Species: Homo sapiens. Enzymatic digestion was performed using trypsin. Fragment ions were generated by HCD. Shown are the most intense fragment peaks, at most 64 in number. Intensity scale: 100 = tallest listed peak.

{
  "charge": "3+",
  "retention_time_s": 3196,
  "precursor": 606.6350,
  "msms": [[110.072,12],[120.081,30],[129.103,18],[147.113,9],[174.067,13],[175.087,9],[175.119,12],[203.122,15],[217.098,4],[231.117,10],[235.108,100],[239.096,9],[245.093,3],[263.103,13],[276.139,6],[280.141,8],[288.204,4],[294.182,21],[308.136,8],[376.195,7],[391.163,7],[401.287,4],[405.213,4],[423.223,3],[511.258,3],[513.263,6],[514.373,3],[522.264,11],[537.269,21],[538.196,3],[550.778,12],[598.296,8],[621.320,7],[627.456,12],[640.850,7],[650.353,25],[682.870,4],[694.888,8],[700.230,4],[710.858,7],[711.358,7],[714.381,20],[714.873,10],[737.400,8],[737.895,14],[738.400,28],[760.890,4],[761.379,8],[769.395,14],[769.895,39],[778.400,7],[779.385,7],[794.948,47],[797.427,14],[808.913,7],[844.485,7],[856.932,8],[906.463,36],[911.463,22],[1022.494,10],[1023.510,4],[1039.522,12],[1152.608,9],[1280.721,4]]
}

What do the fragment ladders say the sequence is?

The neutral mass of the precursor (m/z 606.6350, 3+) is 1816.883 Da.

From a start of water plus a proton (19.018), the y ions read from the C-terminal end:
y1 147.113: +128.095 = K
y2 294.182: +147.069 = F
y3 423.223: +129.041 = E
y4 537.269: +114.046 = N
y5 650.353: +113.084 = L/I
y6 797.427: +147.074 = F
y7 911.463: +114.036 = N
y8 1039.522: +128.059 = Q
y9 1152.608: +113.086 = L/I
y10 1280.721: +128.113 = K
Gap between the last y ion and the whole peptide (MH+): 537.17 = a gap of unknown composition

Stepping through the b ions from the N-terminus, beginning from a proton (1.007):
b2 263.103: +262.096 = maybe D + F, or M + M; order not shown
b3 391.163: +128.060 = Q
b4 538.196: +147.033 = M(+15.99)
b6 779.385: +241.189 = maybe K + L/I; order not shown

Partial sequence: <262.096>QM(ox)KLQNFLNEFK. L stands for leucine or isoleucine, which have the same mass.

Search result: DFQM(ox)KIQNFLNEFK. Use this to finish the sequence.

Gap 262.096 -> DF (262.095)
Peptide mass: 1816.882 Da (calculated).

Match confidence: very high, 99%
Matched peaks: 147.113 y1, 294.182 y2, 423.223 y3, 537.269 y4, 650.353 y5, 797.427 y6, 911.463 y7, 1039.522 y8, 1152.608 y9, 1280.721 y10, 640.850 y10²⁺, 714.381 y11²⁺, 778.400 y12²⁺, 263.103 b2, 391.163 b3, 538.196 b4, 779.385 b6, 129.103 y1-H2O, 405.213 y3-H2O, 1022.494 y8-NH3, 511.258 y8-H2O²⁺, 769.395 y12-H2O²⁺, 769.895 y12-NH3²⁺, 245.093 b2-H2O, 761.379 b6-H2O, 235.108 a2, 276.139 int(M(ox)K), 120.081 Imm-F